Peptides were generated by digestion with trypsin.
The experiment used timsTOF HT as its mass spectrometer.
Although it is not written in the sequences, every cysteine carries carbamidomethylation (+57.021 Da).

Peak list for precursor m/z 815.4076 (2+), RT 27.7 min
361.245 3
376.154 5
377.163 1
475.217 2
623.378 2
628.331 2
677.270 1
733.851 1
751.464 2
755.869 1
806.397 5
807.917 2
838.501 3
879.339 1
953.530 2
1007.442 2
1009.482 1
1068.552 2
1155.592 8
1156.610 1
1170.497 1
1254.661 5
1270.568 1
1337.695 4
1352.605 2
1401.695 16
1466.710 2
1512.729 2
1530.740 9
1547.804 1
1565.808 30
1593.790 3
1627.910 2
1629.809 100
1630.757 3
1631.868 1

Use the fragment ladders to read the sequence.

Precursor (2+) at m/z 815.4076: neutral mass 1628.801 Da.

y-ion series, C-terminus onward, starting at 19.018 (water plus a proton):
y ion 361.245: +342.227 = a gap (residues unknown)
y ion 623.378: +262.133 = a gap (could be V + Y, in either order)
y ion 751.464: +128.086 = K
y ion 838.501: +87.037 = S
y ion 953.530: +115.029 = D
y ion 1068.552: +115.022 = D
y ion 1155.592: +87.040 = S
y ion 1254.661: +99.069 = V
y ion 1401.695: +147.034 = M(+15.99)
y ion 1530.740: +129.045 = E
From the last y ion to the intact peptide (MH+): 99.07 = V

For the b series, read from the N-terminus and start from a proton (1.007):
b ion 376.154: +375.147 = a gap (residues unknown)
b ion 475.217: +99.063 = V
b ion 879.339: +404.122 = a gap (residues unknown)
b ion 1007.442: +128.103 = K
b ion 1170.497: +163.055 = Y

Between the cleavages of b 1170.497 and y 361.245, by the precursor mass: 99.07 = V

Result: VEM[Oxidation]VSDDSKYV{342.227}, incomplete where a mass is shown.

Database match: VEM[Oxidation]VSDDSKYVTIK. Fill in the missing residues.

Gap 342.227 -> TIK (342.227)
The peptide's calculated mass is 1628.797 Da.

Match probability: 99%
Fragment annotation:
1629.809	precursor
1401.695	y12
1530.740	y13
1155.592	y10
376.154	b3
1254.661	y11
806.397	precursor-H2O^2
1337.695	y12-CH4SO
361.245	y3
838.501	y7
1068.552	y9
953.530	y8
623.378	y5
1512.729	y13-H2O
475.217	b4
751.464	y6
1352.605	b12-H2O
1007.442	b9
1170.497	b10
879.339	b8